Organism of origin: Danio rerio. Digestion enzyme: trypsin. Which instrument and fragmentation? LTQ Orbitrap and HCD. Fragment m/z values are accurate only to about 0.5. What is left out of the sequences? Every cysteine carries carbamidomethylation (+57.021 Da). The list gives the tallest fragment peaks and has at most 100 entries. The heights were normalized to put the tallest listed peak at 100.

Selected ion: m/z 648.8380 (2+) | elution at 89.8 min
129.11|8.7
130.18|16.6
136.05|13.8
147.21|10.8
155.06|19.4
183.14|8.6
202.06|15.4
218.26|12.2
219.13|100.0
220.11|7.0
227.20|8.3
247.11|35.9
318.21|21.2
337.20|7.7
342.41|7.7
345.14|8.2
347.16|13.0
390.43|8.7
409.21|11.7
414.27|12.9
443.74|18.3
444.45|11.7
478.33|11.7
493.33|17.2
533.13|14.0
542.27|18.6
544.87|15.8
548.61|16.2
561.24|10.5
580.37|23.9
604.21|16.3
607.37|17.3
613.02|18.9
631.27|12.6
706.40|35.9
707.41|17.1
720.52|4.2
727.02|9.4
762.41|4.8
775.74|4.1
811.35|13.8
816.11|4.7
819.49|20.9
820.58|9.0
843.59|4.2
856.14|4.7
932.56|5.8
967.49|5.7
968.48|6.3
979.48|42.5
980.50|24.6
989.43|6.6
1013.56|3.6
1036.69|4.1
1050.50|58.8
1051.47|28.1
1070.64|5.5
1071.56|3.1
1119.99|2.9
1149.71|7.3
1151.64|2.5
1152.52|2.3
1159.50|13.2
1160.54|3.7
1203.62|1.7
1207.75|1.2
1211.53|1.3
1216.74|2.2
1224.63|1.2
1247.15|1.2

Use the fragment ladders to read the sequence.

At charge 2+, a precursor m/z of 648.8380 gives a neutral mass of 1295.661 Da.

In the y series, reading runs from the C-terminus and begins at water plus a proton (19.018):
y1 147.21: +128.19 = K/Q
y2 218.26: +71.05 = A
y3 347.16: +128.90 = E
y5 607.37: +260.21 = a gap consistent with E + M, or F + L/I, or L/I + M(+15.99), or P + Y
y6 706.40: +99.03 = V
y7 819.49: +113.09 = L/I
y8 979.48: +159.99 = C(+57.02)
y9 1050.50: +71.02 = A
y10 1149.71: +99.21 = V
Difference between MH+ and the last y ion: 146.96 = possibly F, or M(+15.99)

Stepping through the b ions from the N-terminus, beginning from a proton (1.007):
b2 247.11: +246.10 = a gap consistent with D + M, or F + V, or M(+15.99) + V
b3 318.21: +71.10 = A

Result: <146.96>VACLV<260.21>EA(K/Q), incomplete where a mass is shown. Read L as L or I.

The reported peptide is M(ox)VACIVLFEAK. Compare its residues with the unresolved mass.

The gap of 146.96 is M(ox), calculated 147.035.
The gap of 260.21 is LF, calculated 260.152.
Total: 1295.662 Da calculated, 1295.661 Da from the precursor.

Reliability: firm, 99%
Assigned peaks: 219.13 a2, 1050.50 y9, 979.48 y8, 706.40 y6, 247.11 b2, 1051.47 y9 isotope, 980.50 y8 isotope, 318.21 b3, 819.49 y7, 607.37 y5, 707.41 y6 isotope, 347.16 y3, 218.26 y2, 147.21 y1, 820.58 y7 isotope, 129.11 y1-18, 1149.71 y10, 932.56 b8-18